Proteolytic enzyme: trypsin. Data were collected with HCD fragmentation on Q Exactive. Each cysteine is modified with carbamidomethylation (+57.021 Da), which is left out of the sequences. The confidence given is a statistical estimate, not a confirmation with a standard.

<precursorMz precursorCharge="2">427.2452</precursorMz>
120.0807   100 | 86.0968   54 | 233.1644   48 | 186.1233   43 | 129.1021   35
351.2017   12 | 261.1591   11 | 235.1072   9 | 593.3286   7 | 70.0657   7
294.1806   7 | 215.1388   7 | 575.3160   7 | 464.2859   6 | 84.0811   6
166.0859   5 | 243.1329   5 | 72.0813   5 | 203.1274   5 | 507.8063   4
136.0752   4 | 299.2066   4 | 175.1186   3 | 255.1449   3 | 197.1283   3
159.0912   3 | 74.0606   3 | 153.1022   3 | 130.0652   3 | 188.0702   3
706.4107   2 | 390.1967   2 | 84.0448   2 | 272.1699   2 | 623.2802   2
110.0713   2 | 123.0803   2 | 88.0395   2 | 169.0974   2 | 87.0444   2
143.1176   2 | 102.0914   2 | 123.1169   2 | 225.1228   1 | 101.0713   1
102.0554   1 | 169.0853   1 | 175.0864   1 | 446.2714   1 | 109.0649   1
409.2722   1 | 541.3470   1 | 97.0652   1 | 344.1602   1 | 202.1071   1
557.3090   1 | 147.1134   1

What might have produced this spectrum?
FLEIGKF (secure, 99%)

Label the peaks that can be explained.
166.0859	y1 +F
294.1806	y2 +K
351.2017	y3 +G
464.2859	y4 +I
593.3286	y5 +E
706.4107	y6 +L
261.1591	b2 +FL
575.3160	y5-H2O
233.1644	a2
186.1233	internal GK
215.1388	internal LE-CO
225.1228	internal LE-H2O
243.1329	internal LE
299.2066	internal IGK
84.0448	immonium E-H2O
84.0811	immonium K-NH3
86.0968	immonium L/I
102.0554	immonium E
120.0807	immonium F

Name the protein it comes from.
Fatty acid synthase (FASN, P49327), residues 1766 to 1772.

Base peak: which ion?
m/z 120.0807 is due to immonium F, that is, the immonium ion of phenylalanine.

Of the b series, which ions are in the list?
b2.

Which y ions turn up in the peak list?
y1, y2, y3, y4, y5 and y6.